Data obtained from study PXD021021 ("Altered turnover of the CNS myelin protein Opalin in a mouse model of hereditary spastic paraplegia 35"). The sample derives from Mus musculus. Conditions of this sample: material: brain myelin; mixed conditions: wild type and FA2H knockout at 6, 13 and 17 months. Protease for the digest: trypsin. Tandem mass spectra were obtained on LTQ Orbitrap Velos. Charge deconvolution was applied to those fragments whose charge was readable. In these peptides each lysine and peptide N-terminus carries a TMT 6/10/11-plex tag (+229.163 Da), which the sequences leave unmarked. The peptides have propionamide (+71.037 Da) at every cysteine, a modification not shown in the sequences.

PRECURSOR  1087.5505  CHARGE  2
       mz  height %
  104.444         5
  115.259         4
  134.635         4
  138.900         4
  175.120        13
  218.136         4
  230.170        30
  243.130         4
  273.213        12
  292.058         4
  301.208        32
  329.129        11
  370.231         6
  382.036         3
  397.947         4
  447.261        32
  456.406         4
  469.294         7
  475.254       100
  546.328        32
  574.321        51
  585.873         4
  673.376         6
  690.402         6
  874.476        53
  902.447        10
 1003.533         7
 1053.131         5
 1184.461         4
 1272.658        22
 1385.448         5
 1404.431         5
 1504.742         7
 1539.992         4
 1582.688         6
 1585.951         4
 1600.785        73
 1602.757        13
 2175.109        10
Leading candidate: ACVPGCPATEPSPASFLR (probable)
Mods: only the fixed ones
Chemical formula: C92[13C]4H153N24[15N]O28S2
Calculated monoisotopic mass: 2173.0863 Da
Explained intensity: 80%
Cleavages seen: 8 of 17
From protein: Myotubularin-related protein 5 (Sbf1, Q6ZPE2)
Position in protein: 1369-1386
Organism: Mus musculus
Neutral mass: 2173.086 Da
Ions assigned:
175.120: y1 +R
690.402: y6
874.476: y8 +PS
1003.533: y9 +E
1272.658: y12 +PAT
1600.785: y15 +PGC
301.208: b1 +A
475.254: b2 +C
574.321: b3 +V
902.447: b6 +PGC
673.376: y6-NH3
273.213: a1
447.261: a2
546.328: a3
329.129: internal-PGC
230.170: intact tag